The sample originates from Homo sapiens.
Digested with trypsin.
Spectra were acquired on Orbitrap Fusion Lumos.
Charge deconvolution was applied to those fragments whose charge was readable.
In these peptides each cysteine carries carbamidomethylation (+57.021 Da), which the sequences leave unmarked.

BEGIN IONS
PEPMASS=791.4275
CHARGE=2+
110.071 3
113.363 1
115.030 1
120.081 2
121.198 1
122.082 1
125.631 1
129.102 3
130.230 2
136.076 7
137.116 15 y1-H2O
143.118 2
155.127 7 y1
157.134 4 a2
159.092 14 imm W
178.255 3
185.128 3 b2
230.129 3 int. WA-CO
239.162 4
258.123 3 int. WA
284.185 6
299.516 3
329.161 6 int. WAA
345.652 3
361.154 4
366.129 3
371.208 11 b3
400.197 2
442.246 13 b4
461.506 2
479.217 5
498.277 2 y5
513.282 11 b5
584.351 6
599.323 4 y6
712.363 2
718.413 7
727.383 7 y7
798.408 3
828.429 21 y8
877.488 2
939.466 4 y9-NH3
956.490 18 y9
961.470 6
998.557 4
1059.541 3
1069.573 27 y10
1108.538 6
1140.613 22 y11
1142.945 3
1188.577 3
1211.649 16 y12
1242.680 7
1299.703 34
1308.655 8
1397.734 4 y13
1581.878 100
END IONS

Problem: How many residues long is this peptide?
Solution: Number of residues: 15.

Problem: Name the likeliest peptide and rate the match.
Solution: AIWAALQTQTSNAAK(+8.01)
Estimated confidence: secure

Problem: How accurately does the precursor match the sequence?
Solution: m/z calculated: 791.4274. Resulting error: +0.2 ppm.

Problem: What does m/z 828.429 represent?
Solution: m/z 828.429: y8, the last 8 residues (TQTSNAAK), charge 1+.